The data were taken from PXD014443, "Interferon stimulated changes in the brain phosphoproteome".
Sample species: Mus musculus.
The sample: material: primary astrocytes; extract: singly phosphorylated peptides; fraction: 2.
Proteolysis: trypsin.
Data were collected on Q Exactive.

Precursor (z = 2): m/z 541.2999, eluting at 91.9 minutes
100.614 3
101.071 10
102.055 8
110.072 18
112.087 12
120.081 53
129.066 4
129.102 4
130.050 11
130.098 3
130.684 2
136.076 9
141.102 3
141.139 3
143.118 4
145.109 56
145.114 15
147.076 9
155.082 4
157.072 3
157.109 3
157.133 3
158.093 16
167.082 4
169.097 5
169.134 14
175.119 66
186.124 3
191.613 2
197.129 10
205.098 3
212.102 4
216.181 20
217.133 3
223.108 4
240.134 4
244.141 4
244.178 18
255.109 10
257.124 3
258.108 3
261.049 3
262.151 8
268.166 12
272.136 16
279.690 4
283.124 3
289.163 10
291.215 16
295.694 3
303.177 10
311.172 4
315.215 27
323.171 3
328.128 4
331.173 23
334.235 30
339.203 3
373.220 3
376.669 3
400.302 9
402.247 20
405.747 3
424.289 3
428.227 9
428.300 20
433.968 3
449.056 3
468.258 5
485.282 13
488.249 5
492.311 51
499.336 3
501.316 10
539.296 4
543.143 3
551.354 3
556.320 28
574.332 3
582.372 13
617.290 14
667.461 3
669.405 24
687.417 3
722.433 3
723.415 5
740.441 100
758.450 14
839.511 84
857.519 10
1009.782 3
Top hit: (+144.10)-VALAT(+79.97)LNR
Estimated probability: 0.99
Chemical formula: C41[13C]3H81N13[15N]O15P; Error: +3.5 ppm; Matched intensity: 48%; Bonds covered: 7 of 7; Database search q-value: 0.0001; Protein match: E3 ubiquitin-protein ligase DTX4 (Dtx4, Q6PDK8); Organism: Mus musculus; Measured neutral mass: 1080.585 Da; Order taken from the database: none
Matched peaks:
112.087	imm. R-NH3
145.109	cleaved tag
157.109	y1-H2O+
158.093	y1-NH3+
175.119	y1+
216.181	a1+
244.178	b1+
272.136	y2-NH3+
289.163	y2+
315.215	b2+
400.302	a3+
402.247	y3+
428.300	b3+
485.282	y4-H3PO4+
492.311	precursor-H3PO4++
499.336	b4+
556.320	y5-H3PO4+
582.372	b5-H3PO4+
669.405	y6-H3PO4+
740.441	y7-H3PO4+